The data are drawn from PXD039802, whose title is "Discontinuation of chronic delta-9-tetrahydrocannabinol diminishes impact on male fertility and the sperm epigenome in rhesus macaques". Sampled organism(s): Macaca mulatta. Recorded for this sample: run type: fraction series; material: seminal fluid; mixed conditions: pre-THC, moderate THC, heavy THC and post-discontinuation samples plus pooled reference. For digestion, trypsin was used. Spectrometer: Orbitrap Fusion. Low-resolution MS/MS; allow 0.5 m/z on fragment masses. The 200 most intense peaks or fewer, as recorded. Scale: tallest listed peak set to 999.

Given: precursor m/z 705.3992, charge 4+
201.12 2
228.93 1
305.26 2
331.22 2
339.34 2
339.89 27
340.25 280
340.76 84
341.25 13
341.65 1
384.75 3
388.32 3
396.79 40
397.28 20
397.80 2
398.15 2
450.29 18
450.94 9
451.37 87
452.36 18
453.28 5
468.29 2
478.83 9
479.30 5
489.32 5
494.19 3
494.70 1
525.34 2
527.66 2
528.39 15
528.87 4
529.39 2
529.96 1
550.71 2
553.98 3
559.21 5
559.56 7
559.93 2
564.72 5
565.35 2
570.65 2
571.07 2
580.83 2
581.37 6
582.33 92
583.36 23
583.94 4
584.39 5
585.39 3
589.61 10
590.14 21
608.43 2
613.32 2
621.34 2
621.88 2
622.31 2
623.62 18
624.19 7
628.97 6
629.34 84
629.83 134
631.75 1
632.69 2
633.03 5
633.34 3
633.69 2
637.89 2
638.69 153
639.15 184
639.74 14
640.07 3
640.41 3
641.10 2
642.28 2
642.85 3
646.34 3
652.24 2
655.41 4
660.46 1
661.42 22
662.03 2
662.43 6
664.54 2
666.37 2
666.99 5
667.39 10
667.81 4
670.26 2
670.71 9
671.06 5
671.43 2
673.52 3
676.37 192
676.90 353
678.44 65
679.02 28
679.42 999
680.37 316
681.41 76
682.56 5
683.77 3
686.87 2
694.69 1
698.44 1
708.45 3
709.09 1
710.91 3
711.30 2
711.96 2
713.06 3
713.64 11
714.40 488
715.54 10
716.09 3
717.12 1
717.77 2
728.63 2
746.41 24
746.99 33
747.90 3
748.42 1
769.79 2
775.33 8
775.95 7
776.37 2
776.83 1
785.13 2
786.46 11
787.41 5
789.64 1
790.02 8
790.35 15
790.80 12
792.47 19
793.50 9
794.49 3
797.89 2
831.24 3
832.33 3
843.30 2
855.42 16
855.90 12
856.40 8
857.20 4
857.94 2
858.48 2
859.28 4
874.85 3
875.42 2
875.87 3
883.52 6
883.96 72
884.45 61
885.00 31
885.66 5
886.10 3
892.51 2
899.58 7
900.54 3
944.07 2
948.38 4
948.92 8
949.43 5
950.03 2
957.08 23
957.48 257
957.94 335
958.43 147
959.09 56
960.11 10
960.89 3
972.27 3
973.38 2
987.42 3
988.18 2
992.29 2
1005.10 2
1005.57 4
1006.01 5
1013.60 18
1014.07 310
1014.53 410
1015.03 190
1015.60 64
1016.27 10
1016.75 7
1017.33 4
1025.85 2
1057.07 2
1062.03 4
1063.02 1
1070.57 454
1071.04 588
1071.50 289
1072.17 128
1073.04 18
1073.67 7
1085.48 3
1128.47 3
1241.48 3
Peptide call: (tmtpro)-AIPSIIGVNNHEC(cam)GFLLPMK(tmtpro)
Confidence in the match: highly likely, 90%
Could also be: none
Modified residues: a TMTpro tag on the N-terminus, carbamidomethylation on C13 and a TMTpro tag on K20
Monoisotopic mass: 2817.5531 Da
Mass error: +5.2 ppm
Backbone bonds with an ion: 7 of 19
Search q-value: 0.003
From protein: Carboxylic ester hydrolase (CES5A, F7AIM4)
Organism: Macaca mulatta
Neutral mass: 2817.568 Da
Peak identities: 451.37 (y1 +K(tmtpro)) | 582.33 (y2 +M) | 679.42 (y3 +P) | 340.25 (y3^2) | 396.79 (y4^2 +L) | 678.44 (y15^3) | 883.96 (b14^2) | 957.94 (b15^2 +F) | 1014.53 (b16^2 +L) | 1071.04 (b17^2 +L) | 661.42 (y3-H2O) | 452.36 (y1 13C) | 583.36 (y2 13C) | 680.37 (y3 13C)